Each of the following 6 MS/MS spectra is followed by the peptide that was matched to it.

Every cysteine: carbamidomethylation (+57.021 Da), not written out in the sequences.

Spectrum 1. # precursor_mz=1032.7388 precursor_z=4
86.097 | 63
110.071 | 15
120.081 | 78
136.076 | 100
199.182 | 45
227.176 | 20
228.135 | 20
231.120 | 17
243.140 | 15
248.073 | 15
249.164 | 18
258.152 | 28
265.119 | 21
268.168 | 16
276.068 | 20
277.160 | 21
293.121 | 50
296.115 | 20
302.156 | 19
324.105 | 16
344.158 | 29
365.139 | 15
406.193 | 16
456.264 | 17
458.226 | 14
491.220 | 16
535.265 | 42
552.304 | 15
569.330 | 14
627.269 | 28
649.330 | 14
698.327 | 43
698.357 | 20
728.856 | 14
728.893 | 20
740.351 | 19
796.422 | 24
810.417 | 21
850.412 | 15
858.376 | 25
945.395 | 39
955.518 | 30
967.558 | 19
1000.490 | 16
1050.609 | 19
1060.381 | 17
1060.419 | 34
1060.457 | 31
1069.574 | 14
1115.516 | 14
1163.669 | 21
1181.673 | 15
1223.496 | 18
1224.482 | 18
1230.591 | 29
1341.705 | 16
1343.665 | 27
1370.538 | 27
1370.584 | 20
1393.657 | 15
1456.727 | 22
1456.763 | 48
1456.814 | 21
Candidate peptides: {"ILDDLFLHTLCDYIYELATAFTEFYDSCYCVEK": "fairly high, 90%"}
Modified residues: only the fixed ones
Monoisotopic mass: 4126.8566 Da
Share of listed intensity explained: 44%
Cleavages seen: 11 of 32
Neutral mass: 4126.926 Da
Marked peaks: {"Y immonium": 136.076, "F immonium": 120.081, "L/I immonium": 86.097, "a2": 199.182, "y5": 698.327, "y4": 535.265, "y7": 945.395, "y8": 1060.419, "y2-H2O": 258.152, "y10": 1370.538, "b12": 1456.727, "b10-H2O": 1163.669, "b13++": 810.417, "b2": 227.176, "y9": 1223.496, "int(DDLF)": 491.220, "b11": 1341.705, "b10": 1181.673, "H immonium": 110.071, "b5-H2O": 552.304, "b12++": 728.856}

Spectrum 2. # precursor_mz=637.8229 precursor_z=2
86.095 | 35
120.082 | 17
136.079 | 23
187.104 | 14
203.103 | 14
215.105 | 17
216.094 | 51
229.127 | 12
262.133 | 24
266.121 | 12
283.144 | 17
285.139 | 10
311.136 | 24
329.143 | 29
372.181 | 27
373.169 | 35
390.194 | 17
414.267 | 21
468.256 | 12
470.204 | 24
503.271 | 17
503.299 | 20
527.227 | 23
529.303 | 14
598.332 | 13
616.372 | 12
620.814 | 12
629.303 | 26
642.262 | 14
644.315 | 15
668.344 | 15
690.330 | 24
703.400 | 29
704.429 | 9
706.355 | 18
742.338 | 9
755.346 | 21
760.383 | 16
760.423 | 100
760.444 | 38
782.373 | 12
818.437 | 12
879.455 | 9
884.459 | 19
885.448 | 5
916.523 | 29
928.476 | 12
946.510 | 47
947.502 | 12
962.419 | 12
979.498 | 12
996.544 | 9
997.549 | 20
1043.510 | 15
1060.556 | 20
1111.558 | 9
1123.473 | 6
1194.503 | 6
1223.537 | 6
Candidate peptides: {"(+42.01)-ATNWGSLLQDK": "high, 99%"}
Modified residues: acetylation on the N-terminus
Monoisotopic mass: 1273.6303 Da
Share of listed intensity explained: 42%
Cleavages seen: 6 of 10
Neutral mass: 1273.631 Da
Marked peaks: {"y7": 760.423, "y8": 946.510, "L/I immonium": 86.095, "y3-NH3": 373.169, "y6": 703.400, "b3": 329.143, "y3-H2O": 372.181, "precursor-NH3++": 629.303, "b3-H2O": 311.136, "b7-NH3": 755.346, "y9": 1060.556, "b2": 215.105, "y3": 390.194, "y9-NH3": 1043.510, "b6-NH3": 642.262, "y8-H2O": 928.476, "y5": 616.372, "b8": 885.448}

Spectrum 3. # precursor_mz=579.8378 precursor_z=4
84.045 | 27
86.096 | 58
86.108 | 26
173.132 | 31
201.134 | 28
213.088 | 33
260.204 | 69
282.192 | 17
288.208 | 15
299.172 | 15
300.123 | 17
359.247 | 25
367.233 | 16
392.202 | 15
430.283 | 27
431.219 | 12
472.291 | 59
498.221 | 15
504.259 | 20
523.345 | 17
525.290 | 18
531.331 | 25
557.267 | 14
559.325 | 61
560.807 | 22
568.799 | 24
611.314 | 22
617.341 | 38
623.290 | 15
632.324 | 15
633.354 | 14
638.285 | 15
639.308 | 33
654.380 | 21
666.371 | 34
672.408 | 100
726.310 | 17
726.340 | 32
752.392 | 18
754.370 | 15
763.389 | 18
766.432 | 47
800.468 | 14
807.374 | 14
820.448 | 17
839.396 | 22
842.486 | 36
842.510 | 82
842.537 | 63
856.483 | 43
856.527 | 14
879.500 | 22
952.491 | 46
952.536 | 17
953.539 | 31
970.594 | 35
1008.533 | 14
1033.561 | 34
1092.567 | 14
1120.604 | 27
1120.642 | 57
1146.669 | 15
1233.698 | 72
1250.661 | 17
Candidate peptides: {"SLLDCHIIPALLQGLLSPDLK": "fairly high, 90%"}
Modified residues: only the fixed ones
Monoisotopic mass: 2315.2923 Da
Share of listed intensity explained: 24%
Cleavages seen: 7 of 20
Neutral mass: 2315.322 Da
Marked peaks: {"y8": 842.510, "L/I immonium": 86.096, "b14++": 766.432, "b8": 952.491, "b11++": 617.341, "y9-NH3": 953.539, "Q-NH3 immonium": 84.045, "b7": 839.396, "b16++": 879.500, "y6-H2O": 654.380, "b6": 726.310, "y9-H2O": 952.536, "int(LQG)": 299.172}

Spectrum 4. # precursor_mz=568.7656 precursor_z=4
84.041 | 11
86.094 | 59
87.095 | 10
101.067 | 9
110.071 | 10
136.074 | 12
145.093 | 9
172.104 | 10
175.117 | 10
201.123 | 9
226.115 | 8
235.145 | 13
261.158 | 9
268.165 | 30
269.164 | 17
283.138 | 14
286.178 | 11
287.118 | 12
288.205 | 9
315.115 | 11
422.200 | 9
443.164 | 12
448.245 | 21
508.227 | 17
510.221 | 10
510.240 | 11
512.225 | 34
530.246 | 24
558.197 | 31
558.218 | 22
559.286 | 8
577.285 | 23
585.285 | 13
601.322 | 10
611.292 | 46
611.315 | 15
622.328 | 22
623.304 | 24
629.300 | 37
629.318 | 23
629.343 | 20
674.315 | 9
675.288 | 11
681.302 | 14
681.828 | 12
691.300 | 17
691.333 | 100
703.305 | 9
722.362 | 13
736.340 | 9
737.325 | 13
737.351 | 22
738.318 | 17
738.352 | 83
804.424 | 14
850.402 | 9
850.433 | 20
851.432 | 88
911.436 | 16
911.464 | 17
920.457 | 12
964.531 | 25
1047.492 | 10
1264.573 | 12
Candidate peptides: {"SGFHTVPGQPGCQDINECLR": "fairly high, 90%"}
Modified residues: only the fixed ones
Monoisotopic mass: 2271.0161 Da
Share of listed intensity explained: 27%
Cleavages seen: 7 of 19
Neutral mass: 2271.033 Da
Marked peaks: {"L/I immonium": 86.094, "b6-H2O": 611.292, "b6": 629.300, "b5-H2O": 512.225, "int(PGCQD)": 558.197, "b5": 530.246, "y4": 577.285, "b9": 911.436, "y11++": 681.302, "int(PGQ)": 283.138, "int(PGC)": 315.115, "y1": 175.117, "H immonium": 110.071, "y8": 1047.492, "y2": 288.205}

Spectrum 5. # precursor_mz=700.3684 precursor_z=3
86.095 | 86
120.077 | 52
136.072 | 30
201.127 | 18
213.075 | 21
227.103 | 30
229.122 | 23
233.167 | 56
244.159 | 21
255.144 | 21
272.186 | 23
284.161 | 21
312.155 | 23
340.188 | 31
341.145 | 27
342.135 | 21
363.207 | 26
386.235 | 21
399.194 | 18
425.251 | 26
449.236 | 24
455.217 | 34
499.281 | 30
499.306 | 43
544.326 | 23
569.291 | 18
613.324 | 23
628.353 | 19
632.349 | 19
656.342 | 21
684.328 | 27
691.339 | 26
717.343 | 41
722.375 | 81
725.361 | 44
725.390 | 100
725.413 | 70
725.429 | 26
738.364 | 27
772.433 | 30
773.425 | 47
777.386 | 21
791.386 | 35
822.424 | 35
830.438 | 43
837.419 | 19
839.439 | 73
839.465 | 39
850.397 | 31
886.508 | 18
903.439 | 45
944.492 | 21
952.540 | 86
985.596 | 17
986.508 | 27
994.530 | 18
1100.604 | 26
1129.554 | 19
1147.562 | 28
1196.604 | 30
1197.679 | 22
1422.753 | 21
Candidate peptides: {"LFSTLDPELMLNPENLPR": "fairly high, 90%"}
Modified residues: none
Monoisotopic mass: 2098.0769 Da
Share of listed intensity explained: 39%
Cleavages seen: 8 of 17
Neutral mass: 2098.083 Da
Marked peaks: {"y6": 725.390, "L/I immonium": 86.095, "y8": 952.540, "y7": 839.439, "a2": 233.167, "b8": 903.439, "y4": 499.306, "y7-NH3": 822.424, "int(LDPE)": 455.217, "int(PEL)": 340.188, "b10": 1147.562, "int(NPE)": 341.145, "y6++": 363.207, "b4": 449.236, "b5-H2O": 544.326, "y2-NH3": 255.144, "y12": 1422.753, "y5": 628.353, "b10-H2O": 1129.554}

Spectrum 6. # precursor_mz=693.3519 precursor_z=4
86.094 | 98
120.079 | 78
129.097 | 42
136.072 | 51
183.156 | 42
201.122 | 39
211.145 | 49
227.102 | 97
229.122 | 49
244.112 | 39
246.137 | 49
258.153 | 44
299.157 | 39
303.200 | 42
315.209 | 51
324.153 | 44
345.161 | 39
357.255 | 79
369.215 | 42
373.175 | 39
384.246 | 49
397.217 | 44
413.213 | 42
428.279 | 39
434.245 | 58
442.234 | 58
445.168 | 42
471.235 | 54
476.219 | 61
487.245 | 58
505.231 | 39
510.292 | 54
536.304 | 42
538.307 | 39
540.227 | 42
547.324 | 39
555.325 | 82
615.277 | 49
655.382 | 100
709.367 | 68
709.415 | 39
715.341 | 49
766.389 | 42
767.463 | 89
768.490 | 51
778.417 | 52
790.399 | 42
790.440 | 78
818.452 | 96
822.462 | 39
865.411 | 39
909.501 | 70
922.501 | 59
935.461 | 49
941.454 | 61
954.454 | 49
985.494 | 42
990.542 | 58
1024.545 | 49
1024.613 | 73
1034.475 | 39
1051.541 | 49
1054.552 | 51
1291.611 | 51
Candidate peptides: {"AGDVVLVIPFQNPEEQDEGWLMGVK": "fairly high, 90%"}
Modified residues: none
Monoisotopic mass: 2769.3684 Da
Share of listed intensity explained: 17%
Cleavages seen: 7 of 24
Neutral mass: 2769.378 Da
Marked peaks: {"L/I immonium": 86.094, "b8": 767.463, "y7": 790.440, "F immonium": 120.079, "y4": 434.245, "b5": 442.234, "y11": 1291.611, "y3": 303.200, "y5": 547.324}

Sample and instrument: Species: Homo sapiens. Protein digestion was performed with trypsin. For these measurements the instrument was TripleTOF 5600.